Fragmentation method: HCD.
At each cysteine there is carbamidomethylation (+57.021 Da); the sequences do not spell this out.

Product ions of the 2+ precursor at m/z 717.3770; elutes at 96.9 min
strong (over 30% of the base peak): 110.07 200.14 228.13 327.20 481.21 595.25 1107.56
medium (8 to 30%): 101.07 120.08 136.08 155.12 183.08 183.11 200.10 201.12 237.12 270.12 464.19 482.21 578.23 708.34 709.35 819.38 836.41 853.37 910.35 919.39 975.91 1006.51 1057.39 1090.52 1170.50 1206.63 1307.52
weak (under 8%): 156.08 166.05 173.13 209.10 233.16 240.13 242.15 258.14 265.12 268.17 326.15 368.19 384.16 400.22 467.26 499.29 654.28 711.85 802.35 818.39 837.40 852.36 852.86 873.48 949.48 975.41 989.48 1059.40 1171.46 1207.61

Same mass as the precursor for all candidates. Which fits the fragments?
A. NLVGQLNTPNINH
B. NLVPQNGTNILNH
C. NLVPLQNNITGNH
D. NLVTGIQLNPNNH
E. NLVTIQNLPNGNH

NLVTGIQLNPNNH, choice D.

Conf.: 0.99
Interpreted peaks:
- 101.07: immonium Q
- 110.07: immonium H
- 156.08: y1
- 173.13: int. VT-CO
- 183.11: int. VT-H2O
- 200.14: a2
- 201.12: int. VT
- 228.13: b2
- 240.13: int. VTG-H2O
- 242.15: int. IQ
- 258.14: int. VTG
- 270.12: y2
- 326.15: int. NPN
- 327.20: b3
- 384.16: y3
- 400.22: int. TGIQ
- 464.19: y4-NH3
- 467.26: b5-H2O
- 481.21: y4
- 578.23: y5-NH3
- 595.25: y5
- 708.34: y6
- 819.38: y7-NH3
- 836.41: y7
- 949.48: y8
- 989.48: y9-NH3
- 1006.51: y9
- 1090.52: y10-NH3
- 1107.56: y10
- 1206.63: y11